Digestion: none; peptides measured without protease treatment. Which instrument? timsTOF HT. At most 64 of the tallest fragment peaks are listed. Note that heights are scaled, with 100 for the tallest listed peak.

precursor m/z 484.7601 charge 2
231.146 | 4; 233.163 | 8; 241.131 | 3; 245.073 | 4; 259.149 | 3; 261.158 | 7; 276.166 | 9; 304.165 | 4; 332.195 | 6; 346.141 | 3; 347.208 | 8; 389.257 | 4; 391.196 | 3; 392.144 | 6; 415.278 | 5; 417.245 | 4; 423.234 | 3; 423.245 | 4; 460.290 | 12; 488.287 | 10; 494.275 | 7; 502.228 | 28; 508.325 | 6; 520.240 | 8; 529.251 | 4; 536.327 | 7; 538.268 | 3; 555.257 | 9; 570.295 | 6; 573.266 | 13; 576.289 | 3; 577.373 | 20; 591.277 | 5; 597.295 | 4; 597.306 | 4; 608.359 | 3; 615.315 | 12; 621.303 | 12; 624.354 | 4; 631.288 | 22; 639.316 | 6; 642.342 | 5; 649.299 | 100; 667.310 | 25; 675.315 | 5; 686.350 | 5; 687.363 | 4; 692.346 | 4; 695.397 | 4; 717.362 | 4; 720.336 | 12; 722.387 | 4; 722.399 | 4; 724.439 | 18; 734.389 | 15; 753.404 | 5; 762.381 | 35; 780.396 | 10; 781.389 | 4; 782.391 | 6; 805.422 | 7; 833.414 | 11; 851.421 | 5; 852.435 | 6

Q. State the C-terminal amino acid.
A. Valine (V).

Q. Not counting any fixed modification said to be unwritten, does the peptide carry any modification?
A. Negative.

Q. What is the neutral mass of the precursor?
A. By the relation M = (m/z − 1.00728) × 2, M is 967.506 Da.

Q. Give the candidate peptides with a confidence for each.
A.
#1 EDFKFLAV (confident, 99%)

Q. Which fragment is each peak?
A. 649.299 [b5-H2O], 762.381 [b6-H2O], 502.228 [b4-H2O], 667.310 [b5], 577.373 [y5], 724.439 [y6], 460.290 [int. KFLA], 833.414 [b7-H2O], 780.396 [b6], 233.163 [int. FL-CO], 520.240 [b4], 261.158 [int. FL], 536.327 [int. FKFL], 332.195 [int. FLA], 639.316 [a5], 392.144 [b3], 851.421 [b7], 389.257 [int. KFL], 245.073 [b2], 391.196 [int. DFK], 538.268 [int. DFKF]

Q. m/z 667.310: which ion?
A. The ion at m/z 667.310 is b5, corresponding to the first 5 residues (EDFKF), charge 1+.